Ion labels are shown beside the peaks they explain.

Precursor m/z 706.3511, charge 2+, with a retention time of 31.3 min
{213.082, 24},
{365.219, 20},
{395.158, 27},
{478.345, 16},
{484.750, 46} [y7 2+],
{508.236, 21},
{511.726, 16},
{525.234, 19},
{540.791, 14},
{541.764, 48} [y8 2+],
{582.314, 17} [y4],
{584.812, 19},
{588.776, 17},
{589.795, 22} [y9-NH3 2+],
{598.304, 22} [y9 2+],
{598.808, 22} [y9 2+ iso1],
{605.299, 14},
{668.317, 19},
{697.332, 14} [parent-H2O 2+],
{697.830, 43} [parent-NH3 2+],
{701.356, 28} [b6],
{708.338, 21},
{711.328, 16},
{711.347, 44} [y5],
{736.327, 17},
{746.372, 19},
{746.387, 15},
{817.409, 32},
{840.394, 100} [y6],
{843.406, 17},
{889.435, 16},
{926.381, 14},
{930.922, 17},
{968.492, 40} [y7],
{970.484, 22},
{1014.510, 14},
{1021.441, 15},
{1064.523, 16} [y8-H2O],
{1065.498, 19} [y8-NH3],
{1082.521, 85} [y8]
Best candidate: SEINKEEMYIR (prob. 99%)
Mods: none; Chemical formula: C60H98N16O21S; Calculated mass: 1410.6813 Da; Mass error: +4.5 ppm; Backbone bonds with an ion: 6 of 10; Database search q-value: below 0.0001; Protein match: Dedicator of cytokinesis protein 3 (DOCK3, Q8IZD9); Location: 1229-1239; Observed mass: 1410.688 Da

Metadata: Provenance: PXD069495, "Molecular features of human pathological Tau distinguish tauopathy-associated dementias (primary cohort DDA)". Sample: Homo sapiens. Sample conditions: material: cerebral cortex; clinical group: chronic traumatic encephalopathy; extract: sarkosyl-insoluble fraction. Proteins were digested with trypsin. Note that the instrument was timsTOF Pro.